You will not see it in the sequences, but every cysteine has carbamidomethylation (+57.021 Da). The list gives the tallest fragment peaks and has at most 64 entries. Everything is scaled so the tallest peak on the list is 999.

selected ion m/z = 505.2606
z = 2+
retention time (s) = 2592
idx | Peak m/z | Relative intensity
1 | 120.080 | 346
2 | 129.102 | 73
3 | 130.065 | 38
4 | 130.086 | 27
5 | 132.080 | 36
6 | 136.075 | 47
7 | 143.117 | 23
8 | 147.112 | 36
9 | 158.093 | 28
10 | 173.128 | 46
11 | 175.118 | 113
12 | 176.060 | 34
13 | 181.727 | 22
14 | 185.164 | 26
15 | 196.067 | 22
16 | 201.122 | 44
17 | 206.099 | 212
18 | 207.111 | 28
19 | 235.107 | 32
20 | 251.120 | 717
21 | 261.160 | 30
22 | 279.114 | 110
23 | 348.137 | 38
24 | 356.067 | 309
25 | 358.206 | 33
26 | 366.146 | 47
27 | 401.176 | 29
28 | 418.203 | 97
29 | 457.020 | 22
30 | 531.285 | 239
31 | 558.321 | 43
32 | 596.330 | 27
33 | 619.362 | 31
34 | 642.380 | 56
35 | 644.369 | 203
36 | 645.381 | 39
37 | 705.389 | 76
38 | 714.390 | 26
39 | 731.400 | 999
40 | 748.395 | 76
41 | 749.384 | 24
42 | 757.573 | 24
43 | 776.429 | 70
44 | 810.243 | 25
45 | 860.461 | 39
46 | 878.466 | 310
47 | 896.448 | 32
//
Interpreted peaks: 175.118 y1 +R, 418.203 y3 +NE, 531.285 y4 +L, 644.369 y5 +L, 731.400 y6 +S, 878.466 y7 +F, 279.114 b2 +MF, 366.146 b3 +S, 158.093 y1-NH3, 401.176 y3-NH3, 860.461 y7-H2O, 348.137 b3-H2O, 251.120 a2, 173.128 internal SL-CO, 201.122 internal SL, 207.111 internal FS-CO, 235.107 internal FS, 120.080 F immonium
Possible sequences: {"MFSLLNER": 0.99}
Modifications: none | Molecular formula: C44H72N12O13S | Monoisotopic mass: 1008.5063 Da | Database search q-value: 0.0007 | Species: Caenorhabditis elegans | Observed mass: 1008.507 Da | Order taken from the database: N6-E7

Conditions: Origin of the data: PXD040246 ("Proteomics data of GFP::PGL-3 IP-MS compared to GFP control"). Material from Caenorhabditis elegans was analysed. Digestion enzyme: trypsin. Tandem mass spectra were obtained on Orbitrap Exploris 480 by means of HCD fragmentation.